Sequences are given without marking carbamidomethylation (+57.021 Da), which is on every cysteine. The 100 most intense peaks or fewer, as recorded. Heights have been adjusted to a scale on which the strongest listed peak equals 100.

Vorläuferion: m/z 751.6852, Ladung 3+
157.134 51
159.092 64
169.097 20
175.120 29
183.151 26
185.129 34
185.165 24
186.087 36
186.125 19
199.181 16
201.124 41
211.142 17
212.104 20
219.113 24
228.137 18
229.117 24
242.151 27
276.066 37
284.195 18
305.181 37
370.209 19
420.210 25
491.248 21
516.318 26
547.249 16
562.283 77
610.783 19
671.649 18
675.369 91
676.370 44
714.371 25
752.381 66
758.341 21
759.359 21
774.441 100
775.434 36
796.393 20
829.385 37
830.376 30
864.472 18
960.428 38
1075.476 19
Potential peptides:
1. ALGGGCELAMMCDIVIAADSAK, 99%
Modified residues: only the fixed ones
Formula: C92H157N25O32S4
Precursor error: +1.3 ppm
Share of listed intensity explained: 53%
Bonds covered: 11 of 21
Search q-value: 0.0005
Source protein: enoyl-CoA hydratase (paaF, Q1LIJ2)
Position in protein: 106-127
Organism: Cupriavidus metallidurans
Termini: one end was not made by the enzyme
Stretches of unproven order: A1-L2, G4-L8, M11-I14, S20-K22
Labelled peaks: 157.134 a2, 185.129 b2, 201.124 y2-NH3, 229.117 int(DI), 242.151 b3, 276.066 int(CD), 284.195 int(VIA), 305.181 y3, 420.210 y4, 491.248 y5, 562.283 y6, 675.369 y7, 676.370 y7 iso1, 758.341 b8, 774.441 y8, 829.385 b9, 960.428 b10

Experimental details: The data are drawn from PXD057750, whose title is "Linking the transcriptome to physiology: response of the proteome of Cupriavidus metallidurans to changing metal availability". Sample organism: Cupriavidus metallidurans CH34. Conditions of this sample: medium: Tris-buffered mineral salt medium with sodium gluconate. Enzyme used for proteolysis: trypsin. The mass spectrometer used was Orbitrap Exploris 480, with HCD as the fragmentation method.